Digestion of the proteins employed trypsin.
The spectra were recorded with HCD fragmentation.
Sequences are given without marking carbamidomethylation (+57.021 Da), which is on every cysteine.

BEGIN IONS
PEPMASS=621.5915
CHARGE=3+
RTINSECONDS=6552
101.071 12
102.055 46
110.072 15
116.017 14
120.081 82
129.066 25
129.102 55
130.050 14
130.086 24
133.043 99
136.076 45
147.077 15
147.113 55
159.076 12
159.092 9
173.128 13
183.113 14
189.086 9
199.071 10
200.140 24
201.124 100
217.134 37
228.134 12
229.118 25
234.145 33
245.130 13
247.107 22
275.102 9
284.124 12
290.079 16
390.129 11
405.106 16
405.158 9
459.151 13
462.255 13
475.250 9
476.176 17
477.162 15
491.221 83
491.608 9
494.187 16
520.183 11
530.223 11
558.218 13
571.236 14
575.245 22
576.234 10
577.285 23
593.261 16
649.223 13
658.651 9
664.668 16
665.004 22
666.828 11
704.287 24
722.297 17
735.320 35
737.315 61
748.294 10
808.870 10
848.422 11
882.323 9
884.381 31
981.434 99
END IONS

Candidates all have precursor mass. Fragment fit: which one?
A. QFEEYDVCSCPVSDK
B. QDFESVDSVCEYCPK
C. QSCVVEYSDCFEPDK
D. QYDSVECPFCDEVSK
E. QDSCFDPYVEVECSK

QYDSVECPFCDEVSK, labeled D. Count the b and y ions that match: 1 for A, 1 for B, 1 for C, 13 for D and 2 for E.

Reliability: very high, 99%
Ions assigned:
101.071 a(1)
102.055 imm E
120.081 imm F
129.102 y(1)-H2O
130.086 y(1)-NH3
133.043 imm C(cam)
136.076 imm Y
147.113 y(1)
201.124 VE-CO internal
217.134 PF-CO internal
229.118 VE internal
234.145 y(2)
245.130 PF internal
275.102 b(2)-NH3
290.079 EC internal
390.129 b(3)-NH3
405.106 CDE internal
405.158 CPF internal
462.255 y(4)
476.176 b(4)-H2O
477.162 b(4)-NH3
491.221 y(8)^2
494.187 b(4)
520.183 PFCD internal
571.236 y(9)^2
575.245 b(5)-H2O
576.234 b(5)-NH3
577.285 y(5)
593.261 b(5)
704.287 b(6)-H2O
722.297 b(6)
737.315 y(6)
748.294 PFCDEV internal
882.323 b(7)
884.381 y(7)
981.434 y(8)